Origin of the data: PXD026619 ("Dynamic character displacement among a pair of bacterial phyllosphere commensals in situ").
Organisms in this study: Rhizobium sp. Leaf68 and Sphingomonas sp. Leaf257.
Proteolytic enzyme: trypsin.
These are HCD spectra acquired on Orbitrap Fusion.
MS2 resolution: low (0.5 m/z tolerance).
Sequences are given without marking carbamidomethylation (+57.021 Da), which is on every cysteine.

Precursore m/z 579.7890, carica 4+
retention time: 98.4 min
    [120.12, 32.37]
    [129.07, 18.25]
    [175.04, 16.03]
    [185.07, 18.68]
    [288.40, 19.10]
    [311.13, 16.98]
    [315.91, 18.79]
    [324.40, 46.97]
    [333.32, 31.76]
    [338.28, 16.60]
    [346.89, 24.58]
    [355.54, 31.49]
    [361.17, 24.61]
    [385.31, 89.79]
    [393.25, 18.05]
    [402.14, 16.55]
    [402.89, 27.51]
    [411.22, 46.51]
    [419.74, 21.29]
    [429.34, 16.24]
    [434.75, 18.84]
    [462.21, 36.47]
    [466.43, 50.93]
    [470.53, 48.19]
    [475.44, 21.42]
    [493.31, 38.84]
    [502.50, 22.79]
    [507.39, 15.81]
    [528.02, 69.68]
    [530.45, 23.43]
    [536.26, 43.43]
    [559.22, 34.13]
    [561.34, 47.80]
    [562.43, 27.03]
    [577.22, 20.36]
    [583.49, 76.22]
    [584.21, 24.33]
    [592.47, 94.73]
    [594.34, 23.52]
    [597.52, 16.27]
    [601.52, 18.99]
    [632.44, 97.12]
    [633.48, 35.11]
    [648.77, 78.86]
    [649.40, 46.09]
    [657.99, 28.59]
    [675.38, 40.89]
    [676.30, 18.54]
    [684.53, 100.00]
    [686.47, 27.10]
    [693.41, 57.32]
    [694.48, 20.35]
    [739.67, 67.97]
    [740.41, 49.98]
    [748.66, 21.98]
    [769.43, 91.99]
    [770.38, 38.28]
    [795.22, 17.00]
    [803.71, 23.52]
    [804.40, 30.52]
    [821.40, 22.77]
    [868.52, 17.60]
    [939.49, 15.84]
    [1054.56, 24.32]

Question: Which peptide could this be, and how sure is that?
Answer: QSHGPSVQQALEDAVHAVTGER (confident, 99%)

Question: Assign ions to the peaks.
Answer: 175.04 = y1; 361.17 = y3; 462.21 = y4; 561.34 = y5; 632.44 = y6; 769.43 = y7; 385.31 = y7^2+; 868.52 = y8; 434.75 = y8^2+; 939.49 = y9; 470.53 = y9^2+; 1054.56 = y10; 528.02 = y10^2+; 592.47 = y11^2+; 648.77 = y12^2+; 684.53 = y13^2+; 748.66 = y14^2+; 507.39 = b5; 594.34 = b6; 693.41 = b7; 821.40 = b8; 411.22 = b8^2+; 475.44 = b9^2+; 393.25 = b4-NH3; 577.22 = b6-NH3; 675.38 = b7-H2O or y13-H2O^2+; 633.48 = y6 13C; 694.48 = b7 13C; 770.38 = y7 13C